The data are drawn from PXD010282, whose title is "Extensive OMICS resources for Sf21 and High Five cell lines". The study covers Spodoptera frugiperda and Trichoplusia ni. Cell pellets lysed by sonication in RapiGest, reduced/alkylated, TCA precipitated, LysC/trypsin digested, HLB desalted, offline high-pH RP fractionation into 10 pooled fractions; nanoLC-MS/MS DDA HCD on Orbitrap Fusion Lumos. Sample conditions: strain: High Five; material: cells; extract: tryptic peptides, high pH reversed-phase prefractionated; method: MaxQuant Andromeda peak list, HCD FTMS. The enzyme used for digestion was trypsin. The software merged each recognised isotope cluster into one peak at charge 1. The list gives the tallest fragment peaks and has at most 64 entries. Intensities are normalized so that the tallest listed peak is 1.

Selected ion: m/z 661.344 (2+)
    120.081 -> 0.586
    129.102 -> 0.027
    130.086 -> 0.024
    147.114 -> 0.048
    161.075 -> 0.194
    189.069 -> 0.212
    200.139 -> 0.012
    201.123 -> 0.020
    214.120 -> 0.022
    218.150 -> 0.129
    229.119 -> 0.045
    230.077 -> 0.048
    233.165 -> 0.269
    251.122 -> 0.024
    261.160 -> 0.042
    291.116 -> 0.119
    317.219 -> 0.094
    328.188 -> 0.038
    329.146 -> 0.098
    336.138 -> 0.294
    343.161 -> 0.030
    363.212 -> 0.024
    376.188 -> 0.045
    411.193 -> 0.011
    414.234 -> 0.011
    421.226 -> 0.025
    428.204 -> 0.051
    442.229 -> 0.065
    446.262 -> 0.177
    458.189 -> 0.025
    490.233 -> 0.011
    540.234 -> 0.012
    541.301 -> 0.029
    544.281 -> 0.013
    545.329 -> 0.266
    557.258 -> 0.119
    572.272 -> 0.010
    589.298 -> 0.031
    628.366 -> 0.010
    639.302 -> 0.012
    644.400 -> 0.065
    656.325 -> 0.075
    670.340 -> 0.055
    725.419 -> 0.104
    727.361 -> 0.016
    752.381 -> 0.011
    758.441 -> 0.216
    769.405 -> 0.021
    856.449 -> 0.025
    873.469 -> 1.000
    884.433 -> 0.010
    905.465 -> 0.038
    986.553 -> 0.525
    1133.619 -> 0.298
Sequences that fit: {"GMFIDNVVEVAK": 0.99}
Molecular formula: C59H96N14O18S
Theoretical neutral mass: 1320.6748 Da
Matched intensity: 85%
Bonds covered: 10 of 11
Protein: Atypical kinase COQ8B, mitochondrial-like (LOC113500061, A0A7E5W7P9)
Location: 394-405
Species: Trichoplusia ni
Measured neutral mass: 1320.673 Da
Stretches of unproven order: G1-M2
Assignments: 120.081 -> imm. F, 129.102 -> y1-H2O, 130.086 -> y1-NH3, 147.114 -> y1, 161.075 -> a2, 189.069 -> b2, 200.139 -> y2-H2O, 201.123 -> y2-NH3, 214.120 -> int(NV), 218.150 -> y2, 229.119 -> int(ID), 230.077 -> int(DN), 233.165 -> int(FI-CO), 261.160 -> int(FI), 317.219 -> y3, 328.188 -> int(VVE), 329.146 -> int(DNV), 336.138 -> b3, 343.161 -> int(IDN), 376.188 -> int(FID), 442.229 -> int(IDNV), 446.262 -> y4, 490.233 -> int(FIDN), 545.329 -> y5, 644.400 -> y6, 758.441 -> y7, 856.449 -> y8-NH3, 873.469 -> y8, 986.553 -> y9, 1133.619 -> y10